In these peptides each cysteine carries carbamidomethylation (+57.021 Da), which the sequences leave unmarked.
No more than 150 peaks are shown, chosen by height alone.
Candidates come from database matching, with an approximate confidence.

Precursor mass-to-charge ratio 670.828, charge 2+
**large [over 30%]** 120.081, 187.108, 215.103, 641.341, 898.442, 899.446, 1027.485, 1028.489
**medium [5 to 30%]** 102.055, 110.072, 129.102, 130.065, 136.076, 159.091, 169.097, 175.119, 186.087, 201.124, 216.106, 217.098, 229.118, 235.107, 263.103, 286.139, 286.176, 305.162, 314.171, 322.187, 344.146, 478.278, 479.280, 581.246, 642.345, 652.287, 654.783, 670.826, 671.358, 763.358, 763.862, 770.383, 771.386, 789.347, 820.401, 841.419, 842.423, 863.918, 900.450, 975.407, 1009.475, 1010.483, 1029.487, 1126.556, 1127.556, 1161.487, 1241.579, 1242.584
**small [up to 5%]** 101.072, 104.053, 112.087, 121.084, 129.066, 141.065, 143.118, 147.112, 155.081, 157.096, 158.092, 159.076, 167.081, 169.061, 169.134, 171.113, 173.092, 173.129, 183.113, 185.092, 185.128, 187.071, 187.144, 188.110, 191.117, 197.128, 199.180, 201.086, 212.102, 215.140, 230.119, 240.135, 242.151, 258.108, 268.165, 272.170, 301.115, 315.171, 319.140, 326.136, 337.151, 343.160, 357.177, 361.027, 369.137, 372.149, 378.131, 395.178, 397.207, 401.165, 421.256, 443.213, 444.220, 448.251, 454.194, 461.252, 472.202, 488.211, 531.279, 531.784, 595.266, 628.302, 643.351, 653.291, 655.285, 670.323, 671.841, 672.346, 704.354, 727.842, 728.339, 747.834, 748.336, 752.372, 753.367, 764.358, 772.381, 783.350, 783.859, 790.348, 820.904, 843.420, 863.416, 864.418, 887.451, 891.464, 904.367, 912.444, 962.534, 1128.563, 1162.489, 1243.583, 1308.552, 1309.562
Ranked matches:
- VDVEGAEYGVFR, very high, 99%
Modifications: none
Monoisotopic mass: 1339.6408 Da
Intensity explained: 69%
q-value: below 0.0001
Protein match: Methyltransferase FkbM domain-containing protein (FRAAL6433, Q0RBX4)
Protein's organism: Frankia alni
Neutral mass: 1339.641 Da
Residues the ladder does not order: none
Ions assigned: 101.072 (int(GA-CO)); 102.055 (Imm-E); 112.087 (Imm-R-NH3); 120.081 (Imm-F); 121.084 (Imm-F isotope); 129.066 (int(GA)); 129.102 (int(GV-CO)); 136.076 (Imm-Y); 157.096 (int(GV)); 158.092 (y1-NH3); 159.076 (int(EG-CO)); 169.061 (int(EG-H2O)); 173.092 (int(AE-CO)); 175.119 (y1); 187.071 (int(EG)); 187.108 (a2); 188.110 (a2 isotope); 201.086 (int(AE)); 201.124 (int(VE-CO)); 215.103 (b2); 216.106 (b2 isotope); 229.118 (int(VE)); 230.119 (int(VE) isotope); 258.108 (int(EGA)); 286.139 (int(VEG)); 286.176 (a3); 305.162 (y2-NH3); 314.171 (b3); 315.171 (b3 isotope); 322.187 (y2); 326.136 (int(DVE-H2O)); 344.146 (int(DVE)); 357.177 (int(VEGA)); 401.165 (int(DVEG)); 421.256 (y3); 443.213 (b4); 444.220 (b4 isotope); 461.252 (y4-NH3); 478.278 (y4); 479.280 (y4 isotope); 641.341 (y5); 642.345 (y5 isotope); 643.351 (y5 2nd isotope); 670.826 (prec^2+); 752.372 (y6-H2O); 770.383 (y6); 771.386 (y6 isotope); 841.419 (y7); 842.423 (y7 isotope); 843.420 (y7 2nd isotope); 898.442 (y8); 899.446 (y8 isotope); 900.450 (y8 2nd isotope); 1009.475 (y9-H2O); 1010.483 (y9-H2O isotope); 1027.485 (y9); 1028.489 (y9 isotope); 1029.487 (y9 2nd isotope); 1126.556 (y10); 1127.556 (y10 isotope); 1128.563 (y10 2nd isotope); 1241.579 (y11); 1242.584 (y11 isotope); 1243.583 (y11 2nd isotope)
Likely co-fragmented peptide: FDGQASVFWADHGPCYR (3+), giving 263.103 (b2); 595.266 (y4); 652.287 (y5); 789.347 (y6); 975.407 (y8); 1161.487 (y9); 1308.552 (y10)

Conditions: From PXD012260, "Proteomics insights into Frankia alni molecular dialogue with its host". Sample origin: Frankia alni ACN14a. Recorded for this sample: strain: ACN14a. Protein digestion was performed with trypsin. Instrument = Q Exactive.